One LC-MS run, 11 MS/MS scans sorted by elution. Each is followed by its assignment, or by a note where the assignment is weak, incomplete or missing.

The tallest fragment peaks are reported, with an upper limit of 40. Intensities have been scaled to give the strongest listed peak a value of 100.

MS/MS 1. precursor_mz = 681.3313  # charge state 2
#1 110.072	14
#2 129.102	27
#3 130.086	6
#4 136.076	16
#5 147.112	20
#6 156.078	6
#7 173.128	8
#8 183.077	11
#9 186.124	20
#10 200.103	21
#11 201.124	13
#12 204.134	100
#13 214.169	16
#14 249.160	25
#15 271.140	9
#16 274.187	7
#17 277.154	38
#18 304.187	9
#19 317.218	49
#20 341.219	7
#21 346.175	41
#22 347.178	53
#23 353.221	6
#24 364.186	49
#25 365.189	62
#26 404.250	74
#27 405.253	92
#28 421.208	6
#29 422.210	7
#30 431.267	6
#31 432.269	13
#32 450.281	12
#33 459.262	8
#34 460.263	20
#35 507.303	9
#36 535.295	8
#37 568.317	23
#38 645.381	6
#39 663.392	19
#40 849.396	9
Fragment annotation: 147.112 (y1); 849.396 (y9); 200.103 (b2); 271.140 (b3); 129.102 (y1-18); 130.086 (y1-17); 183.077 (b2-17)
Rank 1: AQAELSGAADEATK
How sure: very likely, 90%
Modifications: none; Monoisotopic mass: 1360.6470 Da; Bond coverage: 4 of 13; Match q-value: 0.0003; Species: Callithrix jacchus

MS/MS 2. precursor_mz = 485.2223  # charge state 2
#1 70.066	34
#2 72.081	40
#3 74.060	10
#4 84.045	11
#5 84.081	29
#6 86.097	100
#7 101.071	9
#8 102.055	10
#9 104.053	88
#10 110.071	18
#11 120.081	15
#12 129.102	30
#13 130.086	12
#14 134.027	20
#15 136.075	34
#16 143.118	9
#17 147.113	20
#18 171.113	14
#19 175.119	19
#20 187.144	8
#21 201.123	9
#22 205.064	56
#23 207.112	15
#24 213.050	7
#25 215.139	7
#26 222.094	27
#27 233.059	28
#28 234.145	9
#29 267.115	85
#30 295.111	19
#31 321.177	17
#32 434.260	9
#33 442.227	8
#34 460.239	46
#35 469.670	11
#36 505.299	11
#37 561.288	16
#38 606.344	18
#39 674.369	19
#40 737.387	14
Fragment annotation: 147.113 (y1); 234.145 (y2); 321.177 (y3); 434.260 (y4); 505.299 (y5); 606.344 (y6); 737.387 (y7); 233.059 (b2); 129.102 (y1-18); 130.086 (y1-17); 134.027 (a1); 205.064 (a2); 201.123 (internal LS); 74.060 (imm T); 84.081 (imm K-17); 86.097 (imm L/I); 104.053 (imm M)
Rank 1: C[Carboxymethyl]AMTALSSK
How sure: near certain, 99%
Modifications: carboxymethylation on C1; Monoisotopic mass: 968.4307 Da; Bond coverage: 7 of 8; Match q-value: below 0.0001

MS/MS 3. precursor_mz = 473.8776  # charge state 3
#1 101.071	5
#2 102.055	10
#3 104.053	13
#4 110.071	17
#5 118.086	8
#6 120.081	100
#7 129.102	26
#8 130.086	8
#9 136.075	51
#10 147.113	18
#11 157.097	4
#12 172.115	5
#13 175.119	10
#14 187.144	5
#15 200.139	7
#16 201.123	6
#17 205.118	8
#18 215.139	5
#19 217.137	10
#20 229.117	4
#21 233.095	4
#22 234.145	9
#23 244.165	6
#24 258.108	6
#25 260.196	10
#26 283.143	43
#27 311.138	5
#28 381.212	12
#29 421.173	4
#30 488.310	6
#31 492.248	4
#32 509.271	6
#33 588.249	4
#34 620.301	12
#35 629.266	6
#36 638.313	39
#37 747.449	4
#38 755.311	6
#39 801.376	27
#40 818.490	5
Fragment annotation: 175.119 (y1); 755.311 (y7); 588.249 (y11^2); 217.137 (a2); 102.055 (imm E); 104.053 (imm M); 110.071 (imm H)
Rank 1: MLGPEHGMSSMSR
How sure: likely, 75%
Likely co-fragmented peptide: FYEQFSK (2+), giving 147.113 (y1); 234.145 (y2); 311.138 (b2); 381.212 (y3); 509.271 (y4); 638.313 (y5); 801.376 (y6)

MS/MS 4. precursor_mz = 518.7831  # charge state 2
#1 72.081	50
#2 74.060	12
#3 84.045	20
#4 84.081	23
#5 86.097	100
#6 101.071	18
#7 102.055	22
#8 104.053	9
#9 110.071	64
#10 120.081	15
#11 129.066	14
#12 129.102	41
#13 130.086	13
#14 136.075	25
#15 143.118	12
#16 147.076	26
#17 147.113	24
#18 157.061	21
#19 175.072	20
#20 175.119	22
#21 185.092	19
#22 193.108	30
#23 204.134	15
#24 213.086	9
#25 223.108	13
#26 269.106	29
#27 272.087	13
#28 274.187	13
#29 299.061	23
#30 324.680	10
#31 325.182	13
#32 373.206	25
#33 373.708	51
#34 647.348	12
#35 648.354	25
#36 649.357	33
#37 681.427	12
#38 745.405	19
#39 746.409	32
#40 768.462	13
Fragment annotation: 147.113 (y1); 204.134 (y2); 681.427 (y7); 768.462 (y8); 269.106 (b2); 129.102 (y1-18); 130.086 (y1-17); 84.081 (imm K-17); 86.097 (imm L/I); 104.053 (imm M); 110.071 (imm H)
Rank 1: HMSPPLGLGK
How sure: very likely, 90%
Modifications: none; Monoisotopic mass: 1035.5535 Da; Bond coverage: 4 of 9; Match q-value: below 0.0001

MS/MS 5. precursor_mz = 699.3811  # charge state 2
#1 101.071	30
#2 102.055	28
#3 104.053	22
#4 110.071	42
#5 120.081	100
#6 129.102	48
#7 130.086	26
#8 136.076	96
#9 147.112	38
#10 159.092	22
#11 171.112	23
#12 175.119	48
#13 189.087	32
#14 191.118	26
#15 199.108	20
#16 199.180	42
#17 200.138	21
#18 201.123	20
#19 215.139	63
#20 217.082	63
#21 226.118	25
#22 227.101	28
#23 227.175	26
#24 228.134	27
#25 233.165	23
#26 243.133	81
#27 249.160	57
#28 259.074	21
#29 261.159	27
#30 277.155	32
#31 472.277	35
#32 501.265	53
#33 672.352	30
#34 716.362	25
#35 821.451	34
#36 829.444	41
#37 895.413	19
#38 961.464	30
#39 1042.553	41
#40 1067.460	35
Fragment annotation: 147.112 (y1); 501.265 (y4); 716.362 (y6); 829.444 (y7); 1042.553 (y10); 243.133 (b2); 129.102 (y1-18); 130.086 (y1-17); 215.139 (a2); 228.134 (internal LGG); 101.071 (imm Q); 102.055 (imm E)
Rank 1: LELGGVLNTPQEK
How sure: very likely, 90%
Modifications: none; Monoisotopic mass: 1396.7562 Da; Bond coverage: 6 of 12; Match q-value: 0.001; Species: Callithrix jacchus

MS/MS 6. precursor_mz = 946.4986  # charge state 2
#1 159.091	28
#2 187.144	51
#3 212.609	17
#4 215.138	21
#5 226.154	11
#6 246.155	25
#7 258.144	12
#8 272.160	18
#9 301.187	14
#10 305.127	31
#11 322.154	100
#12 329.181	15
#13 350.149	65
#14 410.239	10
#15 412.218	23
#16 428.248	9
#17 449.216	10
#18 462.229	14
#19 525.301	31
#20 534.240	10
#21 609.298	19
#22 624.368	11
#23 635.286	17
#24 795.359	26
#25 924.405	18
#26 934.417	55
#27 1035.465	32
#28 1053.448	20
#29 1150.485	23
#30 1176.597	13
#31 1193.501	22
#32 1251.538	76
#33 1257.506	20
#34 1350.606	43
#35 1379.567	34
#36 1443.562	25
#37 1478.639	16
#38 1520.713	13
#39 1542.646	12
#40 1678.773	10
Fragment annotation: 1176.597 (y11); 226.154 (b2); 258.144 (y2-17); 159.091 (imm W)
Rank 1: KPTEFIGGVTSQSWVQK
How sure: toss-up, 60%

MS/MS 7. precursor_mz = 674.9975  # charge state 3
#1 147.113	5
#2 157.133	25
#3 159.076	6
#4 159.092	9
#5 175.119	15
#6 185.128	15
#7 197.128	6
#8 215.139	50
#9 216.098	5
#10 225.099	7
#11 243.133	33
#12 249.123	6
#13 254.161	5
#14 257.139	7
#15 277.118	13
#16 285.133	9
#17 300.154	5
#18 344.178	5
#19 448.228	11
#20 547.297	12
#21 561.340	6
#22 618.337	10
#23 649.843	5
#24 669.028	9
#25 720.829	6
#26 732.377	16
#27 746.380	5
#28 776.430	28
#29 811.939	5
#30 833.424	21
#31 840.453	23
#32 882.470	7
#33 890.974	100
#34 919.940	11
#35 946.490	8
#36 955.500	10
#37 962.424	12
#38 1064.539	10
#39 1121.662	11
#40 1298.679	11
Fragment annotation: 147.113 (y1); 720.829 (y12^2); 919.940 (y16^2); 185.128 (b2); 157.133 (a2)
Rank 1: ALADLVHSHIQSNELC[Carboxymethyl]SK
How sure: toss-up, 60%
Likely co-fragmented peptide: LETGAPRPPATVTNAVSWR (3+), giving 175.119 (y1); 243.133 (b2); 448.228 (y3); 547.297 (y4); 618.337 (y5); 732.377 (y6); 833.424 (y7); 1298.679 (y12)

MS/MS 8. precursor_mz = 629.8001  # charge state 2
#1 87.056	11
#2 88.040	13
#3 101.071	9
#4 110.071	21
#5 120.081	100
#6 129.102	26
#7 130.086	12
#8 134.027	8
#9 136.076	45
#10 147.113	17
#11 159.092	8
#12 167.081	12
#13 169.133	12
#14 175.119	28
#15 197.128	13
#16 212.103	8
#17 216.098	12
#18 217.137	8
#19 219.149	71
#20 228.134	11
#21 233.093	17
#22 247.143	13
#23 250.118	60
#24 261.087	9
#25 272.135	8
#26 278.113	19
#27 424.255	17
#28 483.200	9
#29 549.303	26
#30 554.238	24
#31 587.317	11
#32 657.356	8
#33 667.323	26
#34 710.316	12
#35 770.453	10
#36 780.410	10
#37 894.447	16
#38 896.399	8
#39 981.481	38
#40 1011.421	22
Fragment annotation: 175.119 (y1); 483.200 (y3); 554.238 (y4); 667.323 (y5); 780.410 (y6); 894.447 (y7); 981.481 (y8); 278.113 (b2); 261.087 (b2-17); 87.056 (a1); 250.118 (a2); 228.134 (internal NL); 120.081 (imm F); 136.076 (imm Y)
Rank 1: NYSNLLAFC[Carboxymethyl]R
How sure: near certain, 99%
Modifications: carboxymethylation on C9; Monoisotopic mass: 1257.5812 Da; Bond coverage: 7 of 9; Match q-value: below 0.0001

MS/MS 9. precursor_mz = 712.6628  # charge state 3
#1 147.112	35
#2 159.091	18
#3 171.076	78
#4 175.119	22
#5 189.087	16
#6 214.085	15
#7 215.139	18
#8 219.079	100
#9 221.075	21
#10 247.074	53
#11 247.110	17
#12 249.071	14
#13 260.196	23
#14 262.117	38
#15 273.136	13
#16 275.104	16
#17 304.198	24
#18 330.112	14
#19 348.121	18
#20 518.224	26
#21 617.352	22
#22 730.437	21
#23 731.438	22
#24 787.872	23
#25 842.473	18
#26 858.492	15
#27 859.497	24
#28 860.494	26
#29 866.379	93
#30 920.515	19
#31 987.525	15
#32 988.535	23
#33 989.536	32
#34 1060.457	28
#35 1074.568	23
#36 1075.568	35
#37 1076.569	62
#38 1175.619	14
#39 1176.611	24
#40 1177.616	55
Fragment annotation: 175.119 (y1); 866.379 (y8); 1060.457 (y10); 787.872 (y16^2); 262.117 (b2); 159.091 (imm W)
Rank 1: FNNWGGSLSLGHPFGATGC[Carboxymethyl]R
How sure: very likely, 90%
Modifications: carboxymethylation on C19; Monoisotopic mass: 2134.9643 Da; Bond coverage: 5 of 19; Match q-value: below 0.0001; Species: Callithrix jacchus

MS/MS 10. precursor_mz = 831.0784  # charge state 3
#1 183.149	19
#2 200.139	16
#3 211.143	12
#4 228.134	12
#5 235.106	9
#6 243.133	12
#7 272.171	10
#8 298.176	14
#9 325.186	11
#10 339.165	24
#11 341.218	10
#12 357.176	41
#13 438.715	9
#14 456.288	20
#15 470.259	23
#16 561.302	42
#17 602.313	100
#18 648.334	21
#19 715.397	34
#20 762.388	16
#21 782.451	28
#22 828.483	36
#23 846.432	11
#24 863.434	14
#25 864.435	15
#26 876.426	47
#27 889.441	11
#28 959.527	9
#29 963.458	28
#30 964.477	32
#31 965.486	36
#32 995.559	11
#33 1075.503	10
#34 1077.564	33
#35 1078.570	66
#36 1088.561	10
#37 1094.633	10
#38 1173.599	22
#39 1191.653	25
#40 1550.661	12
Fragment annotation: 602.313 (y6); 715.397 (y7); 828.483 (y8); 200.139 (b2); 846.432 (b8); 1088.561 (b10); 1550.661 (b14)
Rank 1: AKPYEGSILEADC[Carboxymethyl]DILIPAASEK
How sure: very likely, 90%
Modifications: carboxymethylation on C13; Monoisotopic mass: 2490.2200 Da; Bond coverage: 7 of 22; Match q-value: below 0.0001; Species: Callithrix jacchus
Likely co-fragmented peptide: ELNLILTTGGTGFAPR (2+), giving 243.133 (b2); 272.171 (y2); 357.176 (b3); 470.259 (b4); 762.388 (y8); 863.434 (y9); 964.477 (y10); 1077.564 (y11)

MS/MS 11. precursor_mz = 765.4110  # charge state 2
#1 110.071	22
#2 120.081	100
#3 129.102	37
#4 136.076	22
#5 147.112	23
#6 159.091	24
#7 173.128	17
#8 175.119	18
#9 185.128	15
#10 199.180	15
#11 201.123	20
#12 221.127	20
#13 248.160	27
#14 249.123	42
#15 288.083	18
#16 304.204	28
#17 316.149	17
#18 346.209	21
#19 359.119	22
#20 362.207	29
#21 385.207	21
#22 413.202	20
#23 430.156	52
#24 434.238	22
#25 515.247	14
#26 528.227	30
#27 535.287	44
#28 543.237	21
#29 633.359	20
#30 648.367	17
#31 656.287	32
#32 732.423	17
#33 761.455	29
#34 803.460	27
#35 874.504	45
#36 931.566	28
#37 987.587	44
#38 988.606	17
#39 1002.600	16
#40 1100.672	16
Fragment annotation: 147.112 (y1); 248.160 (y2); 434.238 (y3); 535.287 (y4); 648.367 (y5); 761.455 (y6); 931.566 (y8); 1002.600 (y9); 413.202 (b4); 528.227 (b5); 656.287 (b7); 129.102 (y1-18); 385.207 (a4); 316.149 (internal SLD); 159.091 (imm W)
Rank 1: [Gln->pyro-Glu]-QTSLDAGILITWTK
How sure: near certain, 99%
Modifications: cyclisation to pyroglutamate on the N-terminus; Monoisotopic mass: 1528.8137 Da; Bond coverage: 10 of 13; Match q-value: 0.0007; Species: Callithrix jacchus

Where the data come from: Species in the dataset: Callithrix jacchus and Mus musculus. Experimental condition: health: normal; time: adult; extract: postsynaptic density fraction. Enzyme: trypsin. These are HCD spectra acquired on Q Exactive HF-X.